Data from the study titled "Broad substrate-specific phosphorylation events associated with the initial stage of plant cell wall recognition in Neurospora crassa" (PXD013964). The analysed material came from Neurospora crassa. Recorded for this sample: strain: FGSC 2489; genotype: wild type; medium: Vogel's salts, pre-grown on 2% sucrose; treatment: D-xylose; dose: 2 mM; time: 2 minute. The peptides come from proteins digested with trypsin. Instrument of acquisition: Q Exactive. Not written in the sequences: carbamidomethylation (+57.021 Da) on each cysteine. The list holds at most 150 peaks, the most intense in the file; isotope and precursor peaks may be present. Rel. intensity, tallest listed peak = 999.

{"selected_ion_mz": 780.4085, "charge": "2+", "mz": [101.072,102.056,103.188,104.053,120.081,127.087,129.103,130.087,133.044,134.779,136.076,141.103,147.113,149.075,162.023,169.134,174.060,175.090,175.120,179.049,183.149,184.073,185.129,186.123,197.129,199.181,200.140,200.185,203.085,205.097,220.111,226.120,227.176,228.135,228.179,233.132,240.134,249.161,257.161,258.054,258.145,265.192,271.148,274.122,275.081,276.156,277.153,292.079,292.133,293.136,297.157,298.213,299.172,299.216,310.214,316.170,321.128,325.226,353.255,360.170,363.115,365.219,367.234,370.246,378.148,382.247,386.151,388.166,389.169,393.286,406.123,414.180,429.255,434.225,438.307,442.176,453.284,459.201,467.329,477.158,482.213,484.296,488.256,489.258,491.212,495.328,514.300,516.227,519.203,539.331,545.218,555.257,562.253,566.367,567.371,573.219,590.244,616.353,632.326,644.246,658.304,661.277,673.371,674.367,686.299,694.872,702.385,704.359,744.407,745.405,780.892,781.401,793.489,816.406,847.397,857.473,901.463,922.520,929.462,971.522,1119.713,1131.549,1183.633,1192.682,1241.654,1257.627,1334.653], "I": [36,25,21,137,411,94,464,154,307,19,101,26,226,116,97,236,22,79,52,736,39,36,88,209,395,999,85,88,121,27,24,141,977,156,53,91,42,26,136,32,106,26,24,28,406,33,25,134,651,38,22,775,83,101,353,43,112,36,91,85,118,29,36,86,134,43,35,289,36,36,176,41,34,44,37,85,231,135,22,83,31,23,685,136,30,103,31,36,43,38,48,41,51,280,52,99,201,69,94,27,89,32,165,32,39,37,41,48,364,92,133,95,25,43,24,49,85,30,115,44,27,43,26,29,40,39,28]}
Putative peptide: IIAMCNIAGKPVIC - 99%
Mods: only the fixed ones; Formula: C67H118N18O18S3; Precursor mass error: -0.6 ppm; Share of listed intensity explained: 52%; Cleavages seen: 10 of 13; Specificity: one end was not made by the enzyme
Explained peaks: Imm-M (104.053), Imm-C(cam) (133.044), y(1) (179.049), a(2) (199.181), a(2) iso1 (200.185), b(2) (227.176), b(2) iso1 (228.179), internal AGK (257.161), y(2)-H2O (274.122), y(2) (292.133), y(2) iso1 (293.136), b(3) (298.213), internal NIA (299.172), b(3) iso1 (299.216), internal PVI (310.214), internal IAM (316.170), internal KPV (325.226), internal AMC (363.115), internal IAGK (370.246), internal GKPV (382.247), internal CNI (388.166), internal CNI iso1 (389.169), internal MCN (406.123), b(4) (429.255), internal KPVI (438.307), internal CNIA (459.201), internal AMCN (477.158), y(4) (488.256), y(4) iso1 (489.258), internal MCNI (519.203), y(5) (616.353), y(6) (673.371), b(6)-NH3 (686.299), y(7) (744.407), y(7) iso1 (745.405), b(7) (816.406), y(9) (971.522), y(10) (1131.549)